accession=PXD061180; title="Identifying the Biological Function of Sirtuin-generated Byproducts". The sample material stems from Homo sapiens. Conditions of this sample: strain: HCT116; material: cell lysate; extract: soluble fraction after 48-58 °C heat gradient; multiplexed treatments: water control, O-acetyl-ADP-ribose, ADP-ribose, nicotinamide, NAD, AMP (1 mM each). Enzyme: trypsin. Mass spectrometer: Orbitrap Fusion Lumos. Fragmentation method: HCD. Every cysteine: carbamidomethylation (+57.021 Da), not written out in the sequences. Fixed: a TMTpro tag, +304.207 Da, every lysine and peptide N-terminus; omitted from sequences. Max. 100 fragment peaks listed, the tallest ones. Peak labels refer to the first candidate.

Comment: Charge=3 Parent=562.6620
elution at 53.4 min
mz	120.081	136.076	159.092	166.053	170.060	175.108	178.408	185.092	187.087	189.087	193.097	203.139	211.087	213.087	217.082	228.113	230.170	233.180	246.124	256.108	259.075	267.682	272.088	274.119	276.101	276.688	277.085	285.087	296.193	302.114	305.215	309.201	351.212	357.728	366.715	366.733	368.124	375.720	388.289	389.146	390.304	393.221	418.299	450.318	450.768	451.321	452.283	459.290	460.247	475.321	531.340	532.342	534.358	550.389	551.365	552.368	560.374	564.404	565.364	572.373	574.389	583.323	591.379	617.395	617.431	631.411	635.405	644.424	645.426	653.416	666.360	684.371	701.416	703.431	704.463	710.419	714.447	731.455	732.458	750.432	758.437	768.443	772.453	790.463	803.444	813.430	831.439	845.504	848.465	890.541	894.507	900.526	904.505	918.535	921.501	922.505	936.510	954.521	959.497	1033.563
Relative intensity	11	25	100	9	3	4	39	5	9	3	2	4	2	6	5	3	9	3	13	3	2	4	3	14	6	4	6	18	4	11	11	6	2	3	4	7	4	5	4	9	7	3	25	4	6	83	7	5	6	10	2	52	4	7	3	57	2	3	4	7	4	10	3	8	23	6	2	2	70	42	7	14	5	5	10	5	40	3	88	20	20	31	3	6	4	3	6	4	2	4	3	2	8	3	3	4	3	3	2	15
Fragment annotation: y1 +K 451.321, y2 +T 552.368, y2++ 276.688, y3 +T 653.416, y4 +D 768.443, y5 +W 954.521, b1 +I 418.299, b2 +G 475.321, b3 +G 532.342, b4 +L 645.426, b5 +S 732.458, b6 +W 918.535, b7 +D 1033.563, y2-H2O 534.358, y2-H2O++ 267.682, y3-H2O 635.405, y4-H2O 750.432, y4-H2O++ 375.720, y5-H2O 936.510, b5-H2O 714.447, b6-H2O 900.526, a1 390.304, a4 617.431, a5 704.463, a6 890.541, int(DT-CO) 189.087, int(DT) 217.082, int(SW-CO) 246.124, int(SW-H2O) 256.108, int(SW) 274.119, int(WD) 302.114, int(SWD) 389.146, Imm-W 159.092, cleaved tag 305.215
Top candidate: IGGLSWDTTK
Probability correct: 99%
Lower-ranked matches: n/a
Calculated monoisotopic mass: 1684.9645 Da | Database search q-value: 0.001 | Source protein: Heterogeneous nuclear ribonucleoprotein D0 (HNRNPD, Q14103) | Residues: 101-110 | Species: Homo sapiens | Precursor neutral mass: 1684.964 Da | Residues whose order the peaks leave open: none